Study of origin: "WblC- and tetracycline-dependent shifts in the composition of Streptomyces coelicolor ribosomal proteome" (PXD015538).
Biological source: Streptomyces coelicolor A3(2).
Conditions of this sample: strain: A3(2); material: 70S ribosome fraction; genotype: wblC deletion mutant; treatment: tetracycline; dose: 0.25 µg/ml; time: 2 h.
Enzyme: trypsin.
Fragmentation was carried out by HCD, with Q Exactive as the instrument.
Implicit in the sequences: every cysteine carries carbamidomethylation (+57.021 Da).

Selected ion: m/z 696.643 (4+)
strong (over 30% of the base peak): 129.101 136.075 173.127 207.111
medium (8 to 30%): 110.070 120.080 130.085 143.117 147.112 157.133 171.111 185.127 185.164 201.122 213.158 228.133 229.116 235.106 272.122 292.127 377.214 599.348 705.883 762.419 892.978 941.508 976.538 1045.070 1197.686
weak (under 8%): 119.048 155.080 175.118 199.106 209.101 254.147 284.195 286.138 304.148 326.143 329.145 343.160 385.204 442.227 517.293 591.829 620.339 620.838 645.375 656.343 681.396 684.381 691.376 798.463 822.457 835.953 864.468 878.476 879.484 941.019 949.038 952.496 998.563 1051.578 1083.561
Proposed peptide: YAGIGDVIVATVKDAIPGGNVKKGDVVK
Confidence in the match: 60%
Measured neutral mass: 2782.543 Da
Fragment assignments:
136.075 → imm(Y)
173.127 → y3++
207.111 → a2
129.101 → y1-H2O
235.106 → b2
1197.686 → y12
292.127 → b3
272.122 → int(GDV)
941.508 → b10-H2O
599.348 → y12++
147.112 → y1
228.133 → int(GIG)
130.085 → y1-NH3
284.195 → int(IVA)
343.160 → int(GIGD)
385.204 → int(IGDV)
286.138 → int(IGD)
517.293 → y5
326.143 → int(PGGN)